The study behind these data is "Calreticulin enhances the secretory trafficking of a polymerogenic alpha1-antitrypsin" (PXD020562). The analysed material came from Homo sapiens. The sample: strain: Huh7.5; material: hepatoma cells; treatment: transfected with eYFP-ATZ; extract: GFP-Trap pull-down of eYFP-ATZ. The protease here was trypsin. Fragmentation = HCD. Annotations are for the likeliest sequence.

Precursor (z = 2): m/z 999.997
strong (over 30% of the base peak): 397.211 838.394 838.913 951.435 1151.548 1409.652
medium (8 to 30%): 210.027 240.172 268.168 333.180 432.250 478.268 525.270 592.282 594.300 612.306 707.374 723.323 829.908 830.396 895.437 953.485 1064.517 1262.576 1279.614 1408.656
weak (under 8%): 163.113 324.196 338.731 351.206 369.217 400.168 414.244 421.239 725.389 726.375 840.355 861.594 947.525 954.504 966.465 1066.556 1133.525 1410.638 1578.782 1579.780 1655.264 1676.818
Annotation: {"y3": 333.180, "y4": 432.250, "y5": 592.282, "y6": 723.323, "y8": 951.435, "y9": 1064.517, "y10": 1151.548, "y11": 1279.614, "y12": 1408.656, "y14": 1578.782, "b3": 324.196, "b5": 478.268, "y4-H2O": 414.244, "y11-NH3": 1262.576, "y15-NH3^2": 829.908, "int(IPG)": 268.168, "int(PGLE)": 397.211, "int(PGLEQ)": 525.270, "int(PGLEQS)": 612.306, "y12 13C": 1409.652, "y14 13C": 1579.780}
Best candidate: [-17.0265]-QVIPGLEQSLLDMC[+57.0215]VGEK, probability 0.99
PTMs: cyclisation to pyroglutamate on the N-terminus and carbamidomethylation on C14; Formula: C86H143N21O29S2; Share of listed intensity explained: 54%; Bonds covered: 12 of 17; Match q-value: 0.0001; Source protein: Peptidyl-prolyl cis-trans isomerase FKBP11 (FKBP11, Q9NYL4); Position in protein: 91-108; Neutral mass: 1997.979 Da